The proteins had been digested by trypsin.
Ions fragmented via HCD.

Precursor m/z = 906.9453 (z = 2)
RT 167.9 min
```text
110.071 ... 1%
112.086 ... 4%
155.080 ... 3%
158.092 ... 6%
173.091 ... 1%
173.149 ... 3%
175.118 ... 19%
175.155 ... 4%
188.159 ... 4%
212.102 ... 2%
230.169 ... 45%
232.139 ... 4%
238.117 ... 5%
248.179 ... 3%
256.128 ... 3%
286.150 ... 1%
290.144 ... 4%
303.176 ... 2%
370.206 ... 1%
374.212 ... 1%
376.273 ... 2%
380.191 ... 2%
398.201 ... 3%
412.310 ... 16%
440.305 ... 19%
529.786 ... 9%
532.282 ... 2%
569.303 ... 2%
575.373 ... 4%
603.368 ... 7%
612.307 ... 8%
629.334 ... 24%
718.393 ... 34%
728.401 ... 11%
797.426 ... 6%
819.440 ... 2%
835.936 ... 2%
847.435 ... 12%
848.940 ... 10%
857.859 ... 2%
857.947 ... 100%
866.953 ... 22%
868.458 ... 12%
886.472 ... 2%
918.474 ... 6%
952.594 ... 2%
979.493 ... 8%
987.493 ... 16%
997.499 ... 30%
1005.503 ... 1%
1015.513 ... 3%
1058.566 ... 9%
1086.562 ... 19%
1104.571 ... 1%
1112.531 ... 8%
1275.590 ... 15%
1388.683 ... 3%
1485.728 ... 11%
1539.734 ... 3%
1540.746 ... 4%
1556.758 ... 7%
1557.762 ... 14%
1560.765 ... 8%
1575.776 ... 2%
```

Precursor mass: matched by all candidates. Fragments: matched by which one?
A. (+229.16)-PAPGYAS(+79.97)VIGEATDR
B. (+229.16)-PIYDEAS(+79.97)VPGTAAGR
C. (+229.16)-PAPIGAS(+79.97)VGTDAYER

B, which is (+229.16)-PIYDEAS(+79.97)VPGTAAGR.

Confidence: 99%
Fragment ions:
ion	m/z
immonium R-17	112.09
int PG	155.08
y1-17	158.09
int TA	173.09
y1	175.12
intact tag	230.17
y2	232.14
int PGT-18	238.12
int PGT	256.13
y3-17	286.15
y3	303.18
y4	374.21
int PGTAA	398.20
a2	412.31
b2	440.31
y6	532.28
a3	575.37
b3	603.37
y7-17	612.31
y7	629.33
b4	718.39
y8	728.40
y9-98	797.43
a5	819.44
b5	847.44
parent-98^2	857.95
y10-98	868.46
b6	918.47
b7-98	987.49
y11-98	997.50
b8-98	1086.56
y12-98	1112.53
y13-98	1275.59
y14-98	1388.68